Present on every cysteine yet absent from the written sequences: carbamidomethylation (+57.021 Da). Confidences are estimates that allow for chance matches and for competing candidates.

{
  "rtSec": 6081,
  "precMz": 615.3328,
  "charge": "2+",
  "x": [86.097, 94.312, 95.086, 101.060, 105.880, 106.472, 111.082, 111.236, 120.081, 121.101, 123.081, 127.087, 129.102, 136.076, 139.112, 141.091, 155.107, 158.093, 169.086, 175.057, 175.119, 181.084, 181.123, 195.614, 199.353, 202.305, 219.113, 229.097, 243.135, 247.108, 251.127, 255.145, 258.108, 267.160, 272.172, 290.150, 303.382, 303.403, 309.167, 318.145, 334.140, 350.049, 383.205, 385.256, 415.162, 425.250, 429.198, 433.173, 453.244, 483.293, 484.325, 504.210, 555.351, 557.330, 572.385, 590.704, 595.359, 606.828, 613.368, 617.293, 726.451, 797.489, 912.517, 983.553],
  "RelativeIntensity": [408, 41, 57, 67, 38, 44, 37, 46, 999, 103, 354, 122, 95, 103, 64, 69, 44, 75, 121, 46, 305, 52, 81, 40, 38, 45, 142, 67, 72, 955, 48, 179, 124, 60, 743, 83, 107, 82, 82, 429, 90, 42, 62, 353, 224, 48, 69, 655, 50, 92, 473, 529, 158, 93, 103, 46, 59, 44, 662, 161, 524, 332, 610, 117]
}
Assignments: 175.119 = y1 +R; 272.172 = y2 +P; 385.256 = y3 +I; 484.325 = y4 +V; 613.368 = y5 +E; 726.451 = y6 +L; 797.489 = y7 +A; 912.517 = y8 +D; 983.553 = y9 +A; 247.108 = b2 +[Formyl]-AF; 318.145 = b3 +A; 433.173 = b4 +D; 504.210 = b5 +A; 617.293 = b6 +L; 158.093 = y1-NH3; 255.145 = y2-NH3; 595.359 = y5-H2O; 229.097 = b2-H2O; 415.162 = b4-H2O; 219.113 = a2; 290.150 = a3; 243.135 = internal LE; 258.108 = internal ADA; 334.140 = internal FAD; 429.198 = internal DALE; 86.097 = imm. L/I; 120.081 = imm. F
Rank 1: [Formyl]-AFADALEVIPR
ID confidence: fairly high
Mods: formylation on the N-terminus
Monoisotopic mass: 1228.6452 Da
Precursor error: +4.8 ppm
Cleavages seen: 9 of 10
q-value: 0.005
Neutral mass: 1228.651 Da

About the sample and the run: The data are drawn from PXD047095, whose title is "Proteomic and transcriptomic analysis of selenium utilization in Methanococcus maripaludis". The biological material was derived from Methanococcus maripaludis. Experimental condition: strain: JJ (DSM 2067); genome: CP026606; material: cells; medium: McSe medium. Proteins were digested with trypsin. Instrument and fragmentation method: Q Exactive, HCD.